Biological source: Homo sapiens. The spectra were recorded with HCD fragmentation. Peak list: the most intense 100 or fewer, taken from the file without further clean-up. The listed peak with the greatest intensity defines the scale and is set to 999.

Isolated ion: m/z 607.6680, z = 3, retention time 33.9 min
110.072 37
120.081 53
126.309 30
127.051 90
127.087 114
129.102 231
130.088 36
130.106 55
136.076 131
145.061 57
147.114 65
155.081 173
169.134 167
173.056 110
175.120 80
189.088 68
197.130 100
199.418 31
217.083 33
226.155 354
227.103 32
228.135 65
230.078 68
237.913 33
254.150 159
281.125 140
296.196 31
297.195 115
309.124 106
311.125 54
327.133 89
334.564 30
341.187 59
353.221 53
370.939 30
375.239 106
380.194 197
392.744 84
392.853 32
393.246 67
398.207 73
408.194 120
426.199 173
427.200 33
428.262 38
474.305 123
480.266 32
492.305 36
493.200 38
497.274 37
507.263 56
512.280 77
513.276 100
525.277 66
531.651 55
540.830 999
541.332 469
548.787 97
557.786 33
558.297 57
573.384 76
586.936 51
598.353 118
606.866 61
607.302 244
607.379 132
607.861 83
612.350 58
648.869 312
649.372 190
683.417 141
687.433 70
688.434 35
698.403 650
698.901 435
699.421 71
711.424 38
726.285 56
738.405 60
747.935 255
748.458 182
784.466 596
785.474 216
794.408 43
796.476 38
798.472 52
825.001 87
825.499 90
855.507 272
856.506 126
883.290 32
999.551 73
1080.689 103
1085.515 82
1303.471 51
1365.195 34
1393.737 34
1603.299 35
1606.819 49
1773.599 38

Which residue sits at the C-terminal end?
Residue: arginine (R).

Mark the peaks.
m/z 175.12: y1
m/z 375.24: y3
m/z 474.31: y4
m/z 573.38: y5
m/z 784.47: y7
m/z 392.74: y7²⁺
m/z 855.51: y8
m/z 428.26: y8²⁺
m/z 492.31: y9²⁺
m/z 540.83: y10²⁺
m/z 598.35: y11²⁺
m/z 648.87: y12²⁺
m/z 698.40: y13²⁺
m/z 747.94: y14²⁺
m/z 796.48: y15²⁺
m/z 173.06: b2
m/z 230.08: b3
m/z 327.13: b4
m/z 426.20: b5
m/z 525.28: b6
m/z 309.12: b4-H2O
m/z 408.19: b5-H2O
m/z 507.26: b6-H2O
m/z 145.06: a2
m/z 398.21: a5
m/z 497.27: a6
m/z 127.09: internal GP-CO
m/z 155.08: internal GP
m/z 169.13: internal PV-CO
m/z 189.09: internal TD-CO
m/z 197.13: internal PV
m/z 217.08: internal TD
m/z 226.16: internal PK
m/z 254.15: internal GPV
m/z 296.20: internal PVV
m/z 297.20: internal PKA
m/z 353.22: internal GPVV
m/z 393.25: y7²⁺+i
m/z 427.20: b5+i
m/z 541.33: y10²⁺+i
m/z 649.37: y12²⁺+i
m/z 698.90: y13²⁺+i
m/z 785.47: y7+i
m/z 856.51: y8+i

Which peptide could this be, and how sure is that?
GDGPVVTDPKAPNVVVTR 99%

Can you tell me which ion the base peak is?
What appears at m/z 540.830 is y10²⁺, namely the last 10 residues (PKAPNVVVTR), charge 2+.

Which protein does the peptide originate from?
Rho GDP-dissociation inhibitor 2 (ARHGDIB, P52566), residues 54 to 71.

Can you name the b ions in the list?
b2, b3, b4, b5 and b6.

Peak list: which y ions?
y1, y3, y4, y5, y7, y8, y9, y10, y11, y12, y13, y14 and y15.